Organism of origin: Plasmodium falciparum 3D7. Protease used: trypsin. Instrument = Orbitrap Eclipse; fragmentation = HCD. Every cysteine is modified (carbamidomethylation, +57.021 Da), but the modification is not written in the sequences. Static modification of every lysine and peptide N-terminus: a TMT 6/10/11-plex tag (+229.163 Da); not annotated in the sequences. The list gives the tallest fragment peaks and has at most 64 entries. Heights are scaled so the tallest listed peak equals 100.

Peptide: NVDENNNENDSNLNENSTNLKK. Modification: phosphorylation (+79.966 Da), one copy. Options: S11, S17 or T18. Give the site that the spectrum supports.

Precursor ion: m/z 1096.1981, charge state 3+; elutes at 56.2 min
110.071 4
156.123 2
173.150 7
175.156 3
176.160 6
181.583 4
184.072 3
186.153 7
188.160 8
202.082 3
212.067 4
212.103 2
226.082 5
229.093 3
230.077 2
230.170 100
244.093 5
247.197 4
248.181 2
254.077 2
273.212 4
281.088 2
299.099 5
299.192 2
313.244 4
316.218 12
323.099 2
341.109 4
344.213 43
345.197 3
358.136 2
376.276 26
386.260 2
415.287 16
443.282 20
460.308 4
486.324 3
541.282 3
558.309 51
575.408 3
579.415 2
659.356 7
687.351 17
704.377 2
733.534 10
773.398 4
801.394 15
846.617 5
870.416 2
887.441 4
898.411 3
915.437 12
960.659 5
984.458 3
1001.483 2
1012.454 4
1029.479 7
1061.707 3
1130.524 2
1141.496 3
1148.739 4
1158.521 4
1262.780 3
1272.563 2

y6 at 1148.739 and y7 at 1262.780: consistent with S11, not with S17. Compatible with y5 at 1061.707, y6 at 1148.739 and y7 at 1262.780: S11. Not compatible: T18. S11 carries the modification: NVDENNNENDS[Phospho]NLNENSTNLKK.

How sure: 99%
Fragment annotation:
mz,ion
184.072,NS-18 internal
202.082,NS internal
226.082,EN-18 internal
229.093,NN internal
230.077,ND internal
230.170,whole tag
244.093,EN internal
316.218,a1
344.213,b1
358.136,ENN internal
376.276,y1
415.287,a2
443.282,b2
541.282,b3-17
558.309,b3
659.356,a4
687.351,b4
733.534,y2
773.398,a5
801.394,b5
846.617,y3
887.441,a6
898.411,b6-17
915.437,b6
960.659,y4
1001.483,a7
1012.454,b7-17
1029.479,b7
1061.707,y5
1130.524,a8
1141.496,b8-17
1148.739,y6
1158.521,b8
1262.780,y7
1272.563,b9